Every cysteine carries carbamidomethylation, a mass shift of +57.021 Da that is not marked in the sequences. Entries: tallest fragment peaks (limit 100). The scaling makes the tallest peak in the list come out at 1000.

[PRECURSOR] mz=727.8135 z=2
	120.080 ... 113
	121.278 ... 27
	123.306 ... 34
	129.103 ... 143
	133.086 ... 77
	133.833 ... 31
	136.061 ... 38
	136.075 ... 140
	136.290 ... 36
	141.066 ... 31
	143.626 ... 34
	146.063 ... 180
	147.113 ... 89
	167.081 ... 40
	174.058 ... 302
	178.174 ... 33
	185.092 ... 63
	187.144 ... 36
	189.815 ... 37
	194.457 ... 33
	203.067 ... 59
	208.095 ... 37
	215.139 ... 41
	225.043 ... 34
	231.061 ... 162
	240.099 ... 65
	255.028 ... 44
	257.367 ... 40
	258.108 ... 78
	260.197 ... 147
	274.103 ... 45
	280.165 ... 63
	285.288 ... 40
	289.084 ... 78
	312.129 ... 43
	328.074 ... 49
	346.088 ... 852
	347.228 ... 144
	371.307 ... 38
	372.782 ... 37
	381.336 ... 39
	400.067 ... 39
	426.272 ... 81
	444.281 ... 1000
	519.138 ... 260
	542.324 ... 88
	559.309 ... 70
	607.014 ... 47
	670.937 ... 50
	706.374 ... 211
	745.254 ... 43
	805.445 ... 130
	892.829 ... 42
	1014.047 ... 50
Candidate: (ac)-MDDDMVFDPSLK, confident
Mods: acetylation on the N-terminus; Monoisotopic mass: 1453.6105 Da; Explained intensity: 72%; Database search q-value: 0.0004; Measured neutral mass: 1453.612 Da
Annotated peaks: 120.080 = imm. F, 129.103 = y1-H2O, 146.063 = a1, 147.113 = y1, 167.081 = PS-H2O internal, 174.058 = b1, 185.092 = PS internal, 203.067 = DD-CO internal, 231.061 = DD internal, 260.197 = y2, 289.084 = b2, 346.088 = DDD internal, 347.228 = y3, 426.272 = y4-H2O, 444.281 = y4, 519.138 = b4, 559.309 = y5, 706.374 = y6, 805.445 = y7

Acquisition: Protease used: trypsin. The experiment used Orbitrap Fusion as its mass spectrometer.